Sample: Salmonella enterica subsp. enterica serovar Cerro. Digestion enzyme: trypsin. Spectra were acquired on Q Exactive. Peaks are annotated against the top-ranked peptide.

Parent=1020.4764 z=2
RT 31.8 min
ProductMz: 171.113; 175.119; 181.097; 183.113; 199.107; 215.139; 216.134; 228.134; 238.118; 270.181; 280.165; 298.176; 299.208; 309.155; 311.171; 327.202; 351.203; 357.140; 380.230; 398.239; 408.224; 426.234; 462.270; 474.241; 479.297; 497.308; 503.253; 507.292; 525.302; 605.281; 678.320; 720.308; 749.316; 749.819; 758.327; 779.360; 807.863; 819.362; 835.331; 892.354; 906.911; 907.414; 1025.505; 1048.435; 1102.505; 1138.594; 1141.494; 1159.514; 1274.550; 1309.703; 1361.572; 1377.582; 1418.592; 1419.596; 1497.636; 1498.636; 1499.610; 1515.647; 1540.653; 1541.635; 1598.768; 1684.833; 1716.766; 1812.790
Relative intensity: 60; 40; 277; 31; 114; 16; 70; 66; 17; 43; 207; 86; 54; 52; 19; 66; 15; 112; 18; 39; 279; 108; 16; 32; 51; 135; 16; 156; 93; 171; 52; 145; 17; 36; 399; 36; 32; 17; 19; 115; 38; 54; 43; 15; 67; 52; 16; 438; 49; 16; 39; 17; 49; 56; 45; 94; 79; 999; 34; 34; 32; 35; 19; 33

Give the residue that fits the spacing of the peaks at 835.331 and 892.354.
Difference 57.023, in line with glycine (G) (residue mass 57.021).

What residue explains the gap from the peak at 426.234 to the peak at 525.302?
Observed 99.068, residue mass 99.068, matched to valine (V).

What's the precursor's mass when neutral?
That works out to 2038.938 Da: (m/z − 1.00728) × 2.

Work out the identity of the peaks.
internal-LG 171.113 | y(1) 175.119 | internal-PT-H2O 181.097 | internal-PT 199.107 | b(3) 228.134 | internal-VPT-H2O 280.165 | internal-VPT 298.176 | internal-PGSD 357.140 | a(5) 398.239 | b(5)-H2O 408.224 | b(5) 426.234 | y(4) 474.241 | a(6) 497.308 | b(6)-H2O 507.292 | b(6) 525.302 | y(5) 605.281 | y(6) 720.308 | y(15)-H2O²⁺ 749.316 | y(15)-NH3²⁺ 749.819 | y(15)²⁺ 758.327 | y(16)²⁺ 807.863 | y(7) 835.331 | y(8) 892.354 | y(18)²⁺ 906.911 | y(18)²⁺ 13C 907.414 | y(11)-H2O 1141.494 | y(11) 1159.514 | y(12) 1274.550 | y(13) 1361.572 | y(14) 1418.592 | y(14) 13C 1419.596 | y(15)-H2O 1497.636 | y(15) 1515.647

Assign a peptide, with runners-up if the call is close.
AGVPTVPGSDGPLGDDMNANR
How sure: very strong, 99%

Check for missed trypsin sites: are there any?
There are none.

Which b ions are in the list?
b3, b5 and b6.

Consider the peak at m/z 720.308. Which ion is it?
m/z: 720.308 | Ion: y(6) | Description: the last 6 residues (DMNANR), charge 1+